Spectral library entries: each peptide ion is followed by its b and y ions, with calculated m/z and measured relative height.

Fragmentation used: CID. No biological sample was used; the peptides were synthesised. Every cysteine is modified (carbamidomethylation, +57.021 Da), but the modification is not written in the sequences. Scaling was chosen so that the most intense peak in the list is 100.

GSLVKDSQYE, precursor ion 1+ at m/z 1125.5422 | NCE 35
357.213; 4 b4+
485.308; 6 b5+
600.335; 24 b6+
687.367; 17 b7+
769.336; 55 y6+
815.426; 67 b8+
868.405; 22 y7+
978.489; 100 b9+
981.489; 11 y8+

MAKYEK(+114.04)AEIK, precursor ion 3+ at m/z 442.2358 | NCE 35
147.113; 6 y1+
203.085; 5 b2+
230.642; 1 y4++
260.197; 7 y2+
312.147; 2 b5++
331.180; 3 b3+
351.711; 4 y5++
389.239; 4 y3+
416.232; 5 y6++
433.215; 11 b6++
460.277; 6 y4+
468.734; 2 b7++
494.243; 1 b4+
497.764; 2 y7++
533.255; 60 b8++
561.811; 61 y8++
589.797; 22 b9++
597.330; 100 y9++
623.286; 5 b5+
994.520; 1 y7+

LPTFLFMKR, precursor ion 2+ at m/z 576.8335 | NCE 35
175.119; 9 y1+
211.144; 3 b2+
303.214; 17 y2+
312.192; 2 b3+
347.707; 1 y5++
421.241; 3 y6++
434.254; 5 y3+
459.260; 8 b4+
471.765; 22 y7++
520.292; 100 y8++
581.323; 14 y4+
694.407; 19 y5+
719.413; 2 b6+
841.475; 14 y6+
850.453; 3 b7+
942.523; 22 y7+
978.548; 5 b8+
1039.576; 3 y8+